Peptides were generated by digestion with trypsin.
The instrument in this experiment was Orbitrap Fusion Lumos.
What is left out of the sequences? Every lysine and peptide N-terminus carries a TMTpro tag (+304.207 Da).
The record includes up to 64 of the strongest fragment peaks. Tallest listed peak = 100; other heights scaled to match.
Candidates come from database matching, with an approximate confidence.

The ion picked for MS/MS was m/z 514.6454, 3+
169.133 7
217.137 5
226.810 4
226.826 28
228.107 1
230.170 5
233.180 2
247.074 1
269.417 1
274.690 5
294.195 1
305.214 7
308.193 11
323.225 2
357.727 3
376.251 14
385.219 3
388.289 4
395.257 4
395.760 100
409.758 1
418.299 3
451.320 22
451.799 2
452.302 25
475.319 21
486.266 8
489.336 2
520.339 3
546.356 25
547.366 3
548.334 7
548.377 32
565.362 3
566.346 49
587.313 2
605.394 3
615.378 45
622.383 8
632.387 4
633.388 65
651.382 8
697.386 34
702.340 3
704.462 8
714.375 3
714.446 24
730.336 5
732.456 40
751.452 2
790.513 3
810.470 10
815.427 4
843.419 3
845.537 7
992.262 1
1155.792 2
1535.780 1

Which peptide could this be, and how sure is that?
AVASVLMS[Formyl]K [probable]

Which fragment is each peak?
int MS[Formyl] = 247.074; intact tag = 305.214; b1 = 376.251; y1 = 451.320; b2 = 475.319; b3 = 546.356; y2-H2O = 548.334; y2 = 566.346; a4 = 605.394; b4-H2O = 615.378; b4 = 633.388; y3 = 697.386; a5 = 704.462; b5-H2O = 714.446; b5 = 732.456; y4 = 810.470; b6 = 845.537

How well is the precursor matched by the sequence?
The mass error is 0.0 ppm, as the calculated m/z is 514.6454.

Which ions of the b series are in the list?
b1, b2, b3, b4, b5 and b6.

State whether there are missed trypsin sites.
It has none.